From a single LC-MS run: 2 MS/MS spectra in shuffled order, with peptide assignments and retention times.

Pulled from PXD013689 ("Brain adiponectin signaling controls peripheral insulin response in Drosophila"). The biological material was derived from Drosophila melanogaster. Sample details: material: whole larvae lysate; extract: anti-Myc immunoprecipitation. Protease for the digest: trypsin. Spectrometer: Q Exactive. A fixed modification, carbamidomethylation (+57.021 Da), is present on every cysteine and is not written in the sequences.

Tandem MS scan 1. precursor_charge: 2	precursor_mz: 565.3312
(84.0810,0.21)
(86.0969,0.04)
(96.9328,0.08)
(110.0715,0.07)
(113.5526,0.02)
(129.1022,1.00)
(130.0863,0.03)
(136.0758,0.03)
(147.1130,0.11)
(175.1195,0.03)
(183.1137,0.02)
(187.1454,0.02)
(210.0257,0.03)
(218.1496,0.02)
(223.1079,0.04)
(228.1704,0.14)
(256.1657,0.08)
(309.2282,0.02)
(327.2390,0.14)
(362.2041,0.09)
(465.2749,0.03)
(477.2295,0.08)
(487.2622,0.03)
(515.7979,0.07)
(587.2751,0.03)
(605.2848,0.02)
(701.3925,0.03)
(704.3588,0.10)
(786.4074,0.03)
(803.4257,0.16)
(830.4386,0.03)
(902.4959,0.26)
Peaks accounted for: 129.1022: y1-H2O, 902.4959: y8, 84.0810: K-NH3 immonium, 803.4257: y7, 228.1704: b2, 327.2390: b3, 147.1130: y1, 704.3588: y6, 362.2041: y3, 477.2295: y4, 515.7979: y9^2, 130.0863: y1-NH3, 587.2751: y5-H2O, 605.2848: y5, 309.2282: b3-H2O
First choice: VKVVVQN[+0.9840]SQK (prob. 98%)
tR = 29.3 min

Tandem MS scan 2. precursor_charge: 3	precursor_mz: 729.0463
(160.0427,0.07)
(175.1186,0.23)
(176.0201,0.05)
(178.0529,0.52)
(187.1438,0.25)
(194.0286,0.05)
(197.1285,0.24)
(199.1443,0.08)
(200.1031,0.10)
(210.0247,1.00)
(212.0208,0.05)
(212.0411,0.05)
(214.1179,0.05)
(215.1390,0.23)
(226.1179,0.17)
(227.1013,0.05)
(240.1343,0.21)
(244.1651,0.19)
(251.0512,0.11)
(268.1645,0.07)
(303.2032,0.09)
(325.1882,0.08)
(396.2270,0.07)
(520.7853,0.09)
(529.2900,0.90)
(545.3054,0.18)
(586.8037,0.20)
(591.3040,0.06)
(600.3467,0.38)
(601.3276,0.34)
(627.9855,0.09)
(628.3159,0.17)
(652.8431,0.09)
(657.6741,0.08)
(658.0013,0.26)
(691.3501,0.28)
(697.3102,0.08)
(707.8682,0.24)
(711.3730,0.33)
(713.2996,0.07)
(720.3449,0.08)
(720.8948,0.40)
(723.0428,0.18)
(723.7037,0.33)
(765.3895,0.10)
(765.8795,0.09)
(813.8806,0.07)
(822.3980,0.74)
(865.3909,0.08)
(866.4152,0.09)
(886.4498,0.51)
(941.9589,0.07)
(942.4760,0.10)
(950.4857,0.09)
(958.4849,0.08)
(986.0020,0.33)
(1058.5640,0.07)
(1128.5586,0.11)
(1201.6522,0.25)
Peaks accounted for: 529.2900: y8^2, 822.3980: y13^2, 886.4498: y14^2, 986.0020: y16^2, 691.3501: y17^3, 187.1438: a2, 707.8682: y11^2, 197.1285: b2-H2O, 175.1186: y1, 215.1390: b2, 586.8037: y9^2, 723.0428: precursor-H2O^3, 545.3054: y4, 1128.5586: b10, 200.1031: internal AQ, 765.3895: y12^2, 950.4857: y15^2, 520.7853: y8-NH3^2, 268.1645: b3-H2O, 813.8806: y13-NH3^2, 396.2270: b4-H2O, 941.9589: y15-NH3^2
First choice: LTAQKNDLEN[+0.9840]QLRDIQER (prob. 95%)
tR = 79.8 min